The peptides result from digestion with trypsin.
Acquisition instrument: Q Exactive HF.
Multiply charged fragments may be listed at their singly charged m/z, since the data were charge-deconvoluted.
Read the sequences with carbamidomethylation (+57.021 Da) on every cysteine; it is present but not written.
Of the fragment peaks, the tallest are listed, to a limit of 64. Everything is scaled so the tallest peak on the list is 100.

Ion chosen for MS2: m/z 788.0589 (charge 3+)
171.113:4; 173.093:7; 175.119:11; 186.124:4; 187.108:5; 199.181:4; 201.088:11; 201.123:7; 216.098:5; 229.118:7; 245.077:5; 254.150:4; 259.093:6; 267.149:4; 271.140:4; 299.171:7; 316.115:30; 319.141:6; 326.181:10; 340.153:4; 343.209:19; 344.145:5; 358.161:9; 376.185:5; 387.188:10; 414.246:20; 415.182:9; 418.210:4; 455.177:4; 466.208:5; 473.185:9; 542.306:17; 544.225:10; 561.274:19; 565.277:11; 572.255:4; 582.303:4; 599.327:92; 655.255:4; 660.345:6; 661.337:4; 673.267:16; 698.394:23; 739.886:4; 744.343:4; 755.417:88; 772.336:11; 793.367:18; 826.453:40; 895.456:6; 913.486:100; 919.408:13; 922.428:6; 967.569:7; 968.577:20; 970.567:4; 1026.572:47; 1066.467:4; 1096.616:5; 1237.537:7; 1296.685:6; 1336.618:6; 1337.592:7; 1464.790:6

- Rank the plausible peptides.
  {"AEDVEEVFFGNVLSAGVGQAPAR": 0.99}

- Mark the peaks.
  y10 (913.486), y6 (599.327), y8 (755.417), y11 (1026.572), y9 (826.453), b3 (316.115), y7 (698.394), y4 (414.246), y3 (343.209), y5 (542.306), b6 (673.267), b8 (919.408), b7 (772.336), b2 (201.088), y1 (175.119), y3-NH3 (326.181), b5 (544.225), a4 (387.188), b4 (415.182), internal-EDVE (473.185), internal-VEE (358.161), internal-LS (201.123), a2 (173.093), b11 (1237.537), internal-VE (229.118), b12 (1336.618), internal-EE (259.093), internal-FGN (319.141), internal-ED (245.077), internal-EVF (376.185), internal-EDV (344.145), internal-FFGN (466.208), internal-SAG (216.098), internal-VEE-H2O (340.153), b6-H2O (655.255), internal-FGNV (418.210), y6-NH3 (582.303), internal-GNV (271.140), a7 (744.343), b9 (1066.467)

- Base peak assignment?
  Ion y10 is the peak at m/z 913.486: the last 10 residues (SAGVGQAPAR), charge 1+.